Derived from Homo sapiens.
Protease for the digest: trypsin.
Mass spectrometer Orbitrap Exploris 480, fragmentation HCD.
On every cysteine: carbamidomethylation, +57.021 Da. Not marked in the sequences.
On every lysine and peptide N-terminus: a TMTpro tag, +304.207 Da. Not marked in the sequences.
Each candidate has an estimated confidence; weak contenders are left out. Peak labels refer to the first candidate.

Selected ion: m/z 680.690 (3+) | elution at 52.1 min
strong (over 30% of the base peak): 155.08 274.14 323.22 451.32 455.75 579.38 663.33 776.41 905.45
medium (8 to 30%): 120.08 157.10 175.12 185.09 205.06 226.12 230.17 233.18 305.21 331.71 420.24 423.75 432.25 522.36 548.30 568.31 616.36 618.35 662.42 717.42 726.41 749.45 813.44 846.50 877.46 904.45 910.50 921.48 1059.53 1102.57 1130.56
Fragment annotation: y1 +K at 451.32, y2 +A at 522.36, y3 +G at 579.38, y4 +M(ox) at 726.41, y5 +S at 813.44, y6 +P at 910.50, y6++ at 455.75, y9++ +PGA at 568.31, b1 +D at 420.24, b2 +Q at 548.30, b3 +D at 663.33, b4 +L at 776.41, b5 +E at 905.45, b7 +PG at 1059.53, b8 +A at 1130.56, y4-CH4SO at 662.42, y5-CH4SO at 749.45, y6-CH4SO at 846.50, y6-CH4SO++ at 423.75, a5 at 877.46, a8 at 1102.57, int(PG) at 155.08, int(PS-CO) at 157.10, int(PS) at 185.09, int(M(ox)G) at 205.06, int(PGA) at 226.12, whole tag at 305.21
Rank 1: DQDLEPGAPSM(ox)GAK
Estimated confidence: near certain, 99%
Competing matches: none
Modified residues: oxidation on M11; Calculated monoisotopic mass: 2039.0491 Da; Cleavages seen: 12 of 13; Protein match: Bifunctional glutamate/proline--tRNA ligase (EPRS1, P07814); Measured neutral mass: 2039.048 Da; Order not fixed by the main ion series: P6-G7